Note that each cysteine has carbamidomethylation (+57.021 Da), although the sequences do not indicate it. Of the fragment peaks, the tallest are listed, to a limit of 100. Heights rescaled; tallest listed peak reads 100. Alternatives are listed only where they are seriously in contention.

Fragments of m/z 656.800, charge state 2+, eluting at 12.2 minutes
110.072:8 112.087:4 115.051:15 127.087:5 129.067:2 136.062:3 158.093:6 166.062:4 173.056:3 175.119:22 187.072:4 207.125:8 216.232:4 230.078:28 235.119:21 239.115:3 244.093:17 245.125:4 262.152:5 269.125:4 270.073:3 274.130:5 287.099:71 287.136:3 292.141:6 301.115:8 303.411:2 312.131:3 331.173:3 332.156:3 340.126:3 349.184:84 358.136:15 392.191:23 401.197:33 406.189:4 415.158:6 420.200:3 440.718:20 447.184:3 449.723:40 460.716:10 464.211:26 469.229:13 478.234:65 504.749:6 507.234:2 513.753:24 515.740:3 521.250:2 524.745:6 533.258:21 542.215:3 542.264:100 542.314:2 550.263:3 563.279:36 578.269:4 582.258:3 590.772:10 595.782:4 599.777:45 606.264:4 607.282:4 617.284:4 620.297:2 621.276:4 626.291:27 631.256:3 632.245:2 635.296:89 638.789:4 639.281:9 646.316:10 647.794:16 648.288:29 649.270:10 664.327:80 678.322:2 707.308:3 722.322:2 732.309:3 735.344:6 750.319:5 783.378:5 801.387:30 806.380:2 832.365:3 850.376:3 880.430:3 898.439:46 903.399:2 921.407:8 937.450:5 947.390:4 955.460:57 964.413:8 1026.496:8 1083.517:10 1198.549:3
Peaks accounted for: y1 +R 175.12, y2 +S 262.15, y3 +S 349.18, y4 +D 464.21, y5 +V 563.28, y6 +T 664.33, y7 +H 801.39, y7²⁺ 401.20, y8 +P 898.44, y8²⁺ 449.72, y9 +G 955.46, y9²⁺ 478.23, y10 +A 1026.50, y10²⁺ 513.75, y11 +G 1083.52, y11²⁺ 542.26, y12 +D 1198.55, y12²⁺ 599.78, b1 +(+43.01)-A 115.05, b2 +D 230.08, b3 +G 287.10, b4 +A 358.14, b5 +G 415.16, b7 +PH 649.27, b8 +T 750.32, b10 +VD 964.41, y1-NH3 158.09, y2-NH3 245.13, y3-H2O 331.17, y3-NH3 332.16, y4-NH3 447.18, y6-H2O 646.32, y7-H2O 783.38, y7-H2O²⁺ 392.19, y8-H2O 880.43, y8-H2O²⁺ 440.72, y9-H2O 937.45, y9-H2O²⁺ 469.23, y10-H2O²⁺ 504.75, y11-H2O²⁺ 533.26, y12-H2O²⁺ 590.77, b4-H2O 340.13, b7-H2O 631.26, b8-H2O 732.31, a7 621.28, a8 722.32, precursor-H2O²⁺ 647.79, precursor-NH3²⁺ 648.29, int(GA) 129.07, int(DG) 173.06, int(PH-CO) 207.13, int(PH) 235.12, int(HT) 239.12, int(DGA) 244.09, int(GPH) 292.14, int(DGAG) 301.12, int(PHTVD) 550.26, imm H 110.07, imm R-NH3 112.09
Candidate: (+43.01)-ADGAGPHTVDSSR [90%]
Calculated mass: 1311.5804 Da; Explained intensity: 81%; Bond coverage: 12 of 12; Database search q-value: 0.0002; Source protein: Heme-binding protein (NITINOP_2709, A0A0S4KT87); Protein's organism: Candidatus Nitrospira; Measured neutral mass: 1311.585 Da; Residues the ladder does not order: none

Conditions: Origin (species): Candidatus Nitrospira inopinata. Enzyme: trypsin. Precursors were fragmented using HCD; instrument: Q Exactive HF.